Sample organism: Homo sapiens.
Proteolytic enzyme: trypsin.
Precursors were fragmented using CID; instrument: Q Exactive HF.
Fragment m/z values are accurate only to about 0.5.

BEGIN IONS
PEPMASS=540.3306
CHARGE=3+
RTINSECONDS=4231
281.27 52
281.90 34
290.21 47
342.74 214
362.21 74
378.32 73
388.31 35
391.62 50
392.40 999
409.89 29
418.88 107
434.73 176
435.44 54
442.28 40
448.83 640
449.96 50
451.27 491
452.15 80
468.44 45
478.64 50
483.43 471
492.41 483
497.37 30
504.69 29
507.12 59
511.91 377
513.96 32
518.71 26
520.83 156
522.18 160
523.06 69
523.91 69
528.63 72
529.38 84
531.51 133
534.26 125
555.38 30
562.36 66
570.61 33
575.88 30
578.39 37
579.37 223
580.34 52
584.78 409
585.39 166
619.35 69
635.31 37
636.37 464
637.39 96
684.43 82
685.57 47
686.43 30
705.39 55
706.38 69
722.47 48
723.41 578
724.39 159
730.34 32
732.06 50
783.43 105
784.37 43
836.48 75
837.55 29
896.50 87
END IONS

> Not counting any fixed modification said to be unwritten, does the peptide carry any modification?
Yes. Modification entry: a TMTpro tag on the N-terminus and a TMTpro tag on K9.

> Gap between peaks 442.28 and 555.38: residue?
The observed gap, 113.10, agrees with the residue mass of leucine or isoleucine (L/I), 113.08.

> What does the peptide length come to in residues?
9 residues.

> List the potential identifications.
[+304.2071]-HLEVISGQK[+304.2071], probability 99%

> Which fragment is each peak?
342.74 [b3++], 362.21 [y4++], 392.40 [b4++], 418.88 [y5++], 442.28 [b1], 448.83 [b5++], 451.27 [y1], 452.15 [y1 isotope], 468.44 [y6++], 483.43 [b6-H2O++], 492.41 [b6++], 511.91 [b7-H2O++], 520.83 [b7++], 534.26 [prec-H2O+++], 555.38 [b2], 562.36 [y2-NH3], 579.37 [y2], 584.78 [b8++], 619.35 [y3-NH3], 636.37 [y3], 637.39 [y3 isotope], 684.43 [b3], 685.57 [b3 isotope], 723.41 [y4], 724.39 [y4 isotope], 783.43 [b4], 784.37 [b4 isotope], 836.48 [y5], 837.55 [y5 isotope], 896.50 [b5]

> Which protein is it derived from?
Protein CIP2A (CIP2A, Q8TCG1), residues 32 to 40.

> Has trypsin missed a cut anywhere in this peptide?
Missed cleavages: none.

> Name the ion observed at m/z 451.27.
Ion: y1. m/z: 451.27. Corresponds to the last residue (K), charge 1+.

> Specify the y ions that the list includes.
y1, y2, y3, y4, y5 and y6.